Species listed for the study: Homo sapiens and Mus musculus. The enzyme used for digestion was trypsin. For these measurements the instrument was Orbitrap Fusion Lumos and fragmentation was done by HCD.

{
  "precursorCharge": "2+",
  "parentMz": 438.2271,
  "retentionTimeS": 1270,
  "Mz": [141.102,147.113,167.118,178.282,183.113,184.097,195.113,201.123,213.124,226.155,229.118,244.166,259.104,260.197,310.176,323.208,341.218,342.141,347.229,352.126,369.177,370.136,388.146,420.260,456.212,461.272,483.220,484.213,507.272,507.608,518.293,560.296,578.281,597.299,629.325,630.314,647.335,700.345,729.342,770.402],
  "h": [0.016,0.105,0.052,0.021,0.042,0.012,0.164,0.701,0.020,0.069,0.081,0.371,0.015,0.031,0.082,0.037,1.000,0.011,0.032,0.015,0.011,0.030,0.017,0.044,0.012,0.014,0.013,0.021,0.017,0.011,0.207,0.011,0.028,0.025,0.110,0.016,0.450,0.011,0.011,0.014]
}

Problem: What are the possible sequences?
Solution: DLEGNSLK (high)

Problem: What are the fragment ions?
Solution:
- 147.113: y1+
- 201.123: a2+
- 229.118: b2+
- 259.104: int GNS
- 260.197: y2+
- 347.229: y3+
- 388.146: int EGNS
- 461.272: y4+
- 518.293: y5+
- 629.325: y6-H2O+
- 630.314: y6-NH3+
- 647.335: y6+
- 729.342: b7+

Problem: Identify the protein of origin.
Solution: Protocadherin-19 (PCDH19, Q8TAB3, Homo sapiens), residues 898 to 905 (other genes whose proteins hold it: 1).

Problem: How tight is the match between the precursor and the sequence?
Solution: From the calculated m/z, 438.2271, an error of 0.0 ppm follows.